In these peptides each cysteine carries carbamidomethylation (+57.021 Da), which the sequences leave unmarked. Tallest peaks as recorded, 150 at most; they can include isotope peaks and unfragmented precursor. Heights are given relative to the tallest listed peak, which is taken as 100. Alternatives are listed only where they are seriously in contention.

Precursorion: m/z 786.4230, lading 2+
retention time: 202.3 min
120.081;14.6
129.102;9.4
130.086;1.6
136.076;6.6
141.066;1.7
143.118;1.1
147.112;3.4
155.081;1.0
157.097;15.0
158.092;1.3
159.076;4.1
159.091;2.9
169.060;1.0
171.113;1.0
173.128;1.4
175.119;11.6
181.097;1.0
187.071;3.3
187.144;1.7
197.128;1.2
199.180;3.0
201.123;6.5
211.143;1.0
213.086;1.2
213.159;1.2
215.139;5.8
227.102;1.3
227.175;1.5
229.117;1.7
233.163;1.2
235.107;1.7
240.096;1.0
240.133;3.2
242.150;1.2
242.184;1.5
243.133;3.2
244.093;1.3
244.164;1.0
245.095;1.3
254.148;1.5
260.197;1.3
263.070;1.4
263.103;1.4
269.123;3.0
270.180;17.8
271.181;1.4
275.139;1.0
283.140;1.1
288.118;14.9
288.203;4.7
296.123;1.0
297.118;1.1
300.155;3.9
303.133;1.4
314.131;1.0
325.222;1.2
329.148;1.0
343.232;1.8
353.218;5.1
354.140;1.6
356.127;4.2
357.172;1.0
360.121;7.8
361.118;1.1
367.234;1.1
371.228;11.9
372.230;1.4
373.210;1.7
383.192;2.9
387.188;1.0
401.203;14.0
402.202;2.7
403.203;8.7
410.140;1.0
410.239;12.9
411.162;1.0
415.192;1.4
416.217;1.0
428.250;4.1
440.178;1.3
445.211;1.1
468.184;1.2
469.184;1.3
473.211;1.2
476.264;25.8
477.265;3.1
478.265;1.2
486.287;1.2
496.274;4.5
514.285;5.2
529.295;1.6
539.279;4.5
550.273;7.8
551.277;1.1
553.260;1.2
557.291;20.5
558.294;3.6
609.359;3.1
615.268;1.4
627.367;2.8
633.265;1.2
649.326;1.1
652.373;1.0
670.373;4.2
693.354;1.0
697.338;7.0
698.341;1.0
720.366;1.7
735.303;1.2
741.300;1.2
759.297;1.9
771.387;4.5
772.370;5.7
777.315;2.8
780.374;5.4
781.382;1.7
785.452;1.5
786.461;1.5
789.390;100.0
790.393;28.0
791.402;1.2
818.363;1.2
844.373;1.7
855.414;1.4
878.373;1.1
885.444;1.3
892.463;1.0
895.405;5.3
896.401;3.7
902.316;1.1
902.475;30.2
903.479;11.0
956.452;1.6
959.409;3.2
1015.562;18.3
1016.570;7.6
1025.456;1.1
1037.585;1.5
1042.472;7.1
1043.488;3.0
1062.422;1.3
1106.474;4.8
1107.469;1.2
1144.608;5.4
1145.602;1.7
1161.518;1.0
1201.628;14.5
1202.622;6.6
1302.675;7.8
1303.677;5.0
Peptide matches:
- [Carbamyl]-LLTGELLPTDGMIR (near certain, 99%)
Modified residues: carbamylation on the N-terminus | Molecular formula: C68H118N18O22S | Theoretical neutral mass: 1570.8389 Da | Mass error: -4.7 ppm | Bonds covered: 10 of 13 | Protein match: ATP-binding cassette sub-family F member 2 (ABCF2, Q9UG63) | Location: 442-455 | Protein's organism: Homo sapiens | Neutral mass: 1570.831 Da | Order taken from the database: P8-D10, G11-M12
Peak identities: 789.390: y7 | 902.475: y8 | 790.393: y7 iso1 | 476.264: y4 | 557.291: b5 | 1015.562: y9 | 270.180: b2 | 157.097: b1 | 288.118: internal TGE | 1201.628: y11 | 401.203: internal LTGE | 410.239: b4-H2O | 371.228: b3 | 175.119: y1 | 903.479: y8 iso1 | 129.102: a1 | 1302.675: y12 | 1016.570: y9 iso1 | 1202.622: y11 iso1 | 215.139: internal LT | 772.370: y7-NH3 | 1144.608: y10 | 353.218: b3-H2O | 1303.677: y12 iso1 | 288.203: y2 | 539.279: b5-H2O | 771.387: y7-H2O | 670.373: b6 | 159.076: internal TG | 428.250: b4 | 300.155: internal GEL | 558.294: b5 iso1 | 187.071: internal GE | 243.133: internal EL | 477.265: y4 iso1 | 199.180: internal LL-CO | 402.202: internal LTGE iso1 | 343.232: a3 | 187.144: internal LT-CO | 141.066: internal TG-H2O | 1145.602: y10 iso1 | 529.295: a5 | 227.175: internal LL | 242.184: a2 | 372.230: b3 iso1 | 271.181: b2 iso1 | 885.444: y8-NH3 | 158.092: y1-NH3 | 478.265: y4 iso2 | 197.128: internal LT-H2O | 791.402: y7 iso2 | 169.060: internal GE-H2O | 211.143: internal LP

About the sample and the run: Sample source (organism): Homo sapiens. Conditions of this sample: run type: fraction series; strain: HEK293; material: cells; dose: 250 µg peptide; fraction: 01. The protease used was trypsin. The data were collected using HCD fragmentation.